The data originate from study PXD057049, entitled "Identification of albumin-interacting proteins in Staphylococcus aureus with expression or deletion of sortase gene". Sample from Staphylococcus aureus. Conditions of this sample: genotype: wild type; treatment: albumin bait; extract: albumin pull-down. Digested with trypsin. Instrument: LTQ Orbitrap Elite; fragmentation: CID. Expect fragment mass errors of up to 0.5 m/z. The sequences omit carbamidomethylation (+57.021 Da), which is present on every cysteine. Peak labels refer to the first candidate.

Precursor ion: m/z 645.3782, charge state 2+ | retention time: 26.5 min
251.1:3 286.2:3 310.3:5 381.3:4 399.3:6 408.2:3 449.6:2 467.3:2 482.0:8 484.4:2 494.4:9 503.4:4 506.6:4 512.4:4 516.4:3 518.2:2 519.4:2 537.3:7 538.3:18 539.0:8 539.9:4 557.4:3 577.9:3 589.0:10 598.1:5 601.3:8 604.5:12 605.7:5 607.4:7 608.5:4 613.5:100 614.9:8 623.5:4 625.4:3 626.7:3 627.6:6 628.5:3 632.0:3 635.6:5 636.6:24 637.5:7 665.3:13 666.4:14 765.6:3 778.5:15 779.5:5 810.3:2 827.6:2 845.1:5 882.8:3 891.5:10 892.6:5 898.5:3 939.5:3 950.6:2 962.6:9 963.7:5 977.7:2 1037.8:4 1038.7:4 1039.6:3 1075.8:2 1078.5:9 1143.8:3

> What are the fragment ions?
m/z 408.2: y3
m/z 537.3: y4
m/z 665.3: y5
m/z 778.5: y6
m/z 891.5: y7
m/z 962.6: y8
m/z 1075.8: y9
m/z 538.3: y9^2
m/z 589.0: y10^2
m/z 399.3: b4
m/z 512.4: b5
m/z 1143.8: b10
m/z 310.3: b3-H2O
m/z 381.3: b4-H2O
m/z 494.4: b5-H2O
m/z 607.4: b6-H2O
m/z 636.6: parent-H2O^2
m/z 779.5: y6 iso1
m/z 892.6: y7 iso1
m/z 963.7: y8 iso1

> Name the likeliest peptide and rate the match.
LTIALIKENM[Oxidation]K
Confidence: 99%